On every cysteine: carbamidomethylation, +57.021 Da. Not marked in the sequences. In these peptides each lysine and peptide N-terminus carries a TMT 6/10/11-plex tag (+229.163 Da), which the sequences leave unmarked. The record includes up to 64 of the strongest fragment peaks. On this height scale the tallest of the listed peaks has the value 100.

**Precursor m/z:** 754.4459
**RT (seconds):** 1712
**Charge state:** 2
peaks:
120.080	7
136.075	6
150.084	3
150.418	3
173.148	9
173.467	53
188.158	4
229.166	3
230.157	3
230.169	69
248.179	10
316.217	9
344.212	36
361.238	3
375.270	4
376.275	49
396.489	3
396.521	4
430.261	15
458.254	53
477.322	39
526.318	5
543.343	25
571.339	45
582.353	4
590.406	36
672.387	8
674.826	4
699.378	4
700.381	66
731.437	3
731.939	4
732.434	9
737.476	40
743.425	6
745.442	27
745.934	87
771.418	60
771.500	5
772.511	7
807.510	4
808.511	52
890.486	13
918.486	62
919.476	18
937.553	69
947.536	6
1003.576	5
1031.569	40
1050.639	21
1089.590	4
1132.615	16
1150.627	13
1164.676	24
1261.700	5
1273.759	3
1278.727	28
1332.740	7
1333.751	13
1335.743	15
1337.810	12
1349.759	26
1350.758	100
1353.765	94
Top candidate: NNIEAFLTK
How sure: 99%
Elemental formula: C63[13C]8H116N14[15N]2O19
Mass error: -2.6 ppm
Explained intensity: 66%
Backbone bonds with an ion: 8 of 8
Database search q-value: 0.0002
Protein match: Protein transport protein SEC24 (CTHT_0048450, G0SB06)
Residues: 430-438
Residues the ladder does not order: none
Matched peaks: 376.275 -> y1, 477.322 -> y2, 590.406 -> y3, 737.476 -> y4, 808.511 -> y5, 937.553 -> y6, 1050.639 -> y7, 1164.676 -> y8, 344.212 -> b1, 458.254 -> b2, 571.339 -> b3, 700.381 -> b4, 771.418 -> b5, 918.486 -> b6, 1031.569 -> b7, 1132.615 -> b8, 316.217 -> a1, 430.261 -> a2, 543.343 -> a3, 672.387 -> a4, 743.425 -> a5, 890.486 -> a6, 1003.576 -> a7, 745.442 -> prec-H2O²⁺, 745.934 -> prec-NH3²⁺, 120.080 -> Imm-F, 230.169 -> intact tag

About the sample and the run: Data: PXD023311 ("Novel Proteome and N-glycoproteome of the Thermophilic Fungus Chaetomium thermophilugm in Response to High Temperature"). The sample analysed here came from Thermochaetoides thermophila. Recorded for this sample: strain: CGMCC 3.17990; material: mycelium; medium: CCM medium; time: 3 days growth; temperature: 30, 50 and 55 °C mixed in one TMT set; fraction: 14. Enzyme: trypsin. Spectra were acquired by HCD fragmentation; the instrument was Q Exactive Plus.